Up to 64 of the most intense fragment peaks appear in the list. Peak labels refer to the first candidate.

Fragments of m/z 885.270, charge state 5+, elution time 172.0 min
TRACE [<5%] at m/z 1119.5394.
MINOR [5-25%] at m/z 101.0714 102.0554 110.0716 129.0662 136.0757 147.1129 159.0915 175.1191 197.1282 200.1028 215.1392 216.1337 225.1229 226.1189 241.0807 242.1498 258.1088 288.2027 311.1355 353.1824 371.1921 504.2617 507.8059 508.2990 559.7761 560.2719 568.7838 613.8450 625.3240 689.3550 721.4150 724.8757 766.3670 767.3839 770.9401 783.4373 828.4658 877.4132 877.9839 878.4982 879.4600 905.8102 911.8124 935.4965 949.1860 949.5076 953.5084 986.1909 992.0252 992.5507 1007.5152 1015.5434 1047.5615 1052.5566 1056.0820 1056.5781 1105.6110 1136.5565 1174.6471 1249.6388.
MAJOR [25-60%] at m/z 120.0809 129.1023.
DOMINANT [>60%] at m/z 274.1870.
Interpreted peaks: 175.1191 [y1 +R], 274.1870 [y2 +V], 507.8059 [y9++], 613.8450 [y11++ +PD], 721.4150 [y13++ +SK], 770.9401 [y14++ +V], 828.4658 [y15++ +D], 877.9839 [y16++ +V], 935.4965 [y17++ +D], 1056.0820 [y19++ +QI], 1105.6110 [y20++ +V], 949.1860 [y25+++], 1015.5434 [y27+++ +AQ], 766.3670 [b6], 879.4600 [b7 +I], 1007.5152 [b8 +Q], 504.2617 [b8++], 1136.5565 [b9 +E], 568.7838 [b9++], 1249.6388 [b10 +L], 625.3240 [b10++], 689.3550 [b11++ +Q], 724.8757 [b12++ +A], 783.4373 [y7-NH3], 1047.5615 [y19-NH3++], 1119.5394 [b9-NH3], 559.7761 [b9-H2O++], 560.2719 [b9-NH3++], 197.1282 [int LT-H2O], 200.1028 [int QA], 215.1392 [int LT], 216.1337 [int SK], 242.1498 [int IQ], 258.1088 [int QE], 353.1824 [int EIQ-H2O], 371.1921 [int EIQ], 101.0714 [Q immonium], 102.0554 [E immonium], 110.0716 [H immonium], 1056.5781 [y19++ M+1]
Peptide call: KLHEEEIQELQAQIQEQHVQIDVDVSKPDLTAALRDVR with an M+1 precursor - strong
Modified residues: none; Calculated mass: 4420.2987 Da; Explained intensity: 69%; Bonds covered: 19 of 37; Protein match: Vimentin (VIM, P08670); Residues: 236-273; Measured neutral mass: 4421.314 Da (M+1 peak); Stretches of unproven order: K1-E6, I14-H18, Q20-I21, S26-K27, P28-D29, L30-D36

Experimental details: Source organism: Homo sapiens. The sample: material: peripheral blood mononuclear cells; treatment: inflammatory stimulation plus dexamethasone; extract: nuclear proteins; method: Q Exactive LC-MS/MS. Digest: trypsin. Tandem mass spectra were obtained by HCD.